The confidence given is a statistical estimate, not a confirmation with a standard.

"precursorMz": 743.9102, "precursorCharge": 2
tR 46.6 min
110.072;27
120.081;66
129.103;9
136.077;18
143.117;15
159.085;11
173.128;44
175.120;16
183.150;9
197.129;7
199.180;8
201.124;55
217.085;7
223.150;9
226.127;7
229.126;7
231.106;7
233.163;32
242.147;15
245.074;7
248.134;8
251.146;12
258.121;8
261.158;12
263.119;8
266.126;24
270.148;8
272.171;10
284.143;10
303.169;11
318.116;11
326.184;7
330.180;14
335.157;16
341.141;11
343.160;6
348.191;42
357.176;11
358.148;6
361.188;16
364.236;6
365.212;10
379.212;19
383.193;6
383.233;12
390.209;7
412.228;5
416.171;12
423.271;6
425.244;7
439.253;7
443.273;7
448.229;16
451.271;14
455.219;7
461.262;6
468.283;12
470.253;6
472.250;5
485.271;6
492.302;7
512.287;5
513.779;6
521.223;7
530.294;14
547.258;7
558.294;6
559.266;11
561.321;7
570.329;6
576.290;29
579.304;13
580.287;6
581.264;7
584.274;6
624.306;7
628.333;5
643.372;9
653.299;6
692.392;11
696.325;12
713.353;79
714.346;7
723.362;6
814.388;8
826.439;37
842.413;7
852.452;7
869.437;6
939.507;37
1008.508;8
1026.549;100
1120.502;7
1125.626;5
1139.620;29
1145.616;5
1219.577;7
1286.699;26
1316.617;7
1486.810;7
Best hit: SIFISLLHQIC[Carbamidomethyl]R
Match confidence: very high, 99%
Competing matches: -
PTMs: carbamidomethylation on C11
Molecular formula: C67H111N19O17S
Monoisotopic mass: 1485.8126 Da
Explained intensity: 55%
Bonds covered: 9 of 11
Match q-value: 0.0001
Observed mass: 1485.806 Da
Order not shown by the fragments: S1-I2, I10-C11
Fragment annotation: 110.072 -> Imm-H; 120.081 -> Imm-F; 173.128 -> a2; 175.120 -> y1; 201.124 -> b2; 233.163 -> int(IF-CO); 261.158 -> int(IF); 266.126 -> int(HQ); 330.180 -> b3-H2O; 348.191 -> b3; 364.236 -> int(LLH); 443.273 -> b4-H2O; 448.229 -> y3; 513.779 -> y8²⁺; 530.294 -> b5-H2O; 559.266 -> y4-NH3; 561.321 -> y9-H2O²⁺; 570.329 -> y9²⁺; 576.290 -> y4; 643.372 -> b6-H2O; 696.325 -> y5-NH3; 713.353 -> y5; 826.439 -> y6; 939.507 -> y7; 1026.549 -> y8; 1139.620 -> y9; 1286.699 -> y10; 1486.810 -> precursor

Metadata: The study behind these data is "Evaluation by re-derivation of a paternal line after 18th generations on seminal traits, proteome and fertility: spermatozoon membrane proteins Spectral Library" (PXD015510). Sample species: Oryctolagus cuniculus cuniculus. Experimental condition: strain: paternal line R; material: spermatozoa. Digest: trypsin. Instrument of acquisition: TripleTOF 5600.